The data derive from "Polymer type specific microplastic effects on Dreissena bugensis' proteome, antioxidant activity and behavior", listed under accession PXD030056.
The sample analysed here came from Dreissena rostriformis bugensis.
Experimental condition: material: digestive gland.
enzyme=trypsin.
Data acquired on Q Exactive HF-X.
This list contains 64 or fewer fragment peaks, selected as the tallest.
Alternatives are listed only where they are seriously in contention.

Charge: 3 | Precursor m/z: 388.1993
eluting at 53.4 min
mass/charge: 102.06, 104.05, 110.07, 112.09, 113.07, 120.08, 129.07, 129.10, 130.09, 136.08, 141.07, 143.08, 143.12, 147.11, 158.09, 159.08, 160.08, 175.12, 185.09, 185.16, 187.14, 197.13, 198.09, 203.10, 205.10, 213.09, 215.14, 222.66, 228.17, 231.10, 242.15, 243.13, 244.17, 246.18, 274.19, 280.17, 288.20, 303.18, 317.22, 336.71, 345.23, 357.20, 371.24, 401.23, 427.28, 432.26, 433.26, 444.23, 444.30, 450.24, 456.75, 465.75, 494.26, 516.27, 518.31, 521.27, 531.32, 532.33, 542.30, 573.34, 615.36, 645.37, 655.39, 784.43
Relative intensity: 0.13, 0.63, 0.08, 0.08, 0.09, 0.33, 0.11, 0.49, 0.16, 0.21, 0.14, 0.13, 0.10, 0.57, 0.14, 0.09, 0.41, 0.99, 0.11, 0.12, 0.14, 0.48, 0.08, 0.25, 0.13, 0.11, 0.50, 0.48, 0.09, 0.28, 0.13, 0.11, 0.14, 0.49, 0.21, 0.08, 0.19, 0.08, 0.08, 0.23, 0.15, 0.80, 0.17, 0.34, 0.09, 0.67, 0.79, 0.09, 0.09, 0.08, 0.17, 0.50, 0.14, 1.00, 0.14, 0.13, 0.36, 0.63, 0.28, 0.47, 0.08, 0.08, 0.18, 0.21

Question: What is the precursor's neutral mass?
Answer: The value is 1161.576 Da, the product of (m/z − 1.00728) and 3.

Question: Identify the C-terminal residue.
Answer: It is arginine (R).

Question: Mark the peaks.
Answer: 175.12: y1 +R | 288.20: y2 +L | 222.66: y3^2 +R | 280.17: y4^2 +D | 336.71: y5^2 +I | 401.23: y6^2 +E | 465.75: y7^2 +E | 516.27: y8^2 +T | 158.09: y1-NH3 | 427.28: y3-NH3 | 542.30: y4-NH3 | 655.39: y5-NH3 | 784.43: y6-NH3 | 456.75: y7-H2O^2 | 205.10: a2 | 102.06: Imm-E | 104.05: Imm-M | 112.09: Imm-R-NH3

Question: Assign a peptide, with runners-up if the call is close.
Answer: MTEEIDRLR, almost certain, 99%

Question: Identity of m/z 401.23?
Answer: For m/z 401.23, the assignment is y6^2: the last 6 residues (EIDRLR), charge 2+.

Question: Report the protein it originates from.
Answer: IF rod domain-containing protein (DPMN_148572, A0A9D4FB47, Dreissena polymorpha), residues 109 to 117.

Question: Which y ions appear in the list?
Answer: y1, y2, y3, y4, y5, y6, y7 and y8.